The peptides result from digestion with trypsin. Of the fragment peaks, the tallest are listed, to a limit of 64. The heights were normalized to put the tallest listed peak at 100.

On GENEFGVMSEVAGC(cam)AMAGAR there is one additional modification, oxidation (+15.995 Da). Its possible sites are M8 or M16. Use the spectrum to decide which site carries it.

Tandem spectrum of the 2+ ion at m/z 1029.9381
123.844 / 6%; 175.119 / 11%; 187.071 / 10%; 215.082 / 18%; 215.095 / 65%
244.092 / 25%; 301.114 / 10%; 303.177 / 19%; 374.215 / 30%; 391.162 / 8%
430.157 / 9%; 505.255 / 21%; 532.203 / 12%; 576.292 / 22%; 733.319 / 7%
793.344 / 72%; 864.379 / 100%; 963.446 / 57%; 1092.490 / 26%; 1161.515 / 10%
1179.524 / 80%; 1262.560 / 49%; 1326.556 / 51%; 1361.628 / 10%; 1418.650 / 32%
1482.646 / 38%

Site = M8; peptide = GENEFGVM(ox)SEVAGC(cam)AMAGAR. Fits M8, not M16: y8 at 793.344, y9 at 864.379 and y12 at 1179.524.

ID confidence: 99%
Assignments:
y1: 175.119
y3: 303.177
y4: 374.215
y5: 505.255
y6: 576.292
y8: 793.344
y9: 864.379
y10: 963.446
y11: 1092.490
y12: 1179.524
y13: 1326.556
y15: 1482.646
b2: 187.071
b3: 301.114
b4: 430.157
b7: 733.319
y12-H2O: 1161.515
y13-CH4SO: 1262.560
y14-CH4SO: 1361.628
y15-CH4SO: 1418.650
internal EN: 244.092
internal NEF: 391.162